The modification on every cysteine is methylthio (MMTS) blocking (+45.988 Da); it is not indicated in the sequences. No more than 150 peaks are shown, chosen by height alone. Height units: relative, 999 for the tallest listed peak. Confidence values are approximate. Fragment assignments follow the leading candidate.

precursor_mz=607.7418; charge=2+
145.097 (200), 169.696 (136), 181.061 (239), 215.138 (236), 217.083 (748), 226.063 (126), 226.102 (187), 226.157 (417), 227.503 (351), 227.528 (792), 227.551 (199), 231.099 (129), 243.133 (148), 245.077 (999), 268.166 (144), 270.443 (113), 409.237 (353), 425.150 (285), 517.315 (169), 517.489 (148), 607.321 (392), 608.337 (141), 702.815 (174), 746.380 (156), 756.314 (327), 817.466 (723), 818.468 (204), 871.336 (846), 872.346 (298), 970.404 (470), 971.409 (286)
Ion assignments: 217.083 is a2, 245.077 is b2, 425.150 is y3, 756.314 is y6, 871.336 is y7, 872.346 is y7 13C, 970.404 is y8, 971.409 is y8 13C
Best hit: DEVDSLMCEK
Estimated probability: 0.90
PTMs: only the fixed ones | Formula: C47H79N11O20S3 | Intensity explained: 42% | Cleavages seen: 4 of 9 | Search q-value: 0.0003 | From protein: Serine/threonine-protein kinase N2 (PKN2, Q16513) | Location: 697-706 | Organism: Homo sapiens | Stretches of unproven order: D1-E2, S5-M7, C8-K10

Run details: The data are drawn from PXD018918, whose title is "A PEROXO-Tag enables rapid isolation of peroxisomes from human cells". The biological material was derived from Homo sapiens. The proteins underwent trypsin digestion. Instrument for these spectra: Q Exactive HF-X.